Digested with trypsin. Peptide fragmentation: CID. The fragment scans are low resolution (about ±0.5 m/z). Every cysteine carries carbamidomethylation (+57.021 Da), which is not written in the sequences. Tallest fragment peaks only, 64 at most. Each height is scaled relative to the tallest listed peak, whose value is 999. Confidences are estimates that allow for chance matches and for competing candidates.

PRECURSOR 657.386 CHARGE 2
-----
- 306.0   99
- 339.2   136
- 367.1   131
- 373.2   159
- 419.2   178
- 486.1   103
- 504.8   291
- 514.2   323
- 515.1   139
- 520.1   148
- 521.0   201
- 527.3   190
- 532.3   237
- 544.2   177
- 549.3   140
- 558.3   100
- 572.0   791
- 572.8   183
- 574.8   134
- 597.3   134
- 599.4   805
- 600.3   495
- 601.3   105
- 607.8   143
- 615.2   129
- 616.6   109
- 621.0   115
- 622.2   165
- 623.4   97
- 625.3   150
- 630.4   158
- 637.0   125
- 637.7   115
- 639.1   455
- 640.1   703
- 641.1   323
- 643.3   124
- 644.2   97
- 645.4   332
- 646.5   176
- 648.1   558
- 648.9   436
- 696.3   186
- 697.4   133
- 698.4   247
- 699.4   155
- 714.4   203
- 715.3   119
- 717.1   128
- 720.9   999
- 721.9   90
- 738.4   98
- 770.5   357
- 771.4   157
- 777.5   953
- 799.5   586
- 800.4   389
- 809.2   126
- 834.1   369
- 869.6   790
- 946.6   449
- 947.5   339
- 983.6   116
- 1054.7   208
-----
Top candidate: LGVCANVLNLLK [55%]
Explained peaks: y3+ = 373.2, b6-H2O+ = 597.3, b6+ = 615.2, prec-H2O++ = 648.1, b7-H2O+ = 696.3, b7+ = 714.4, b7+ 13C = 715.3, b10+ = 1054.7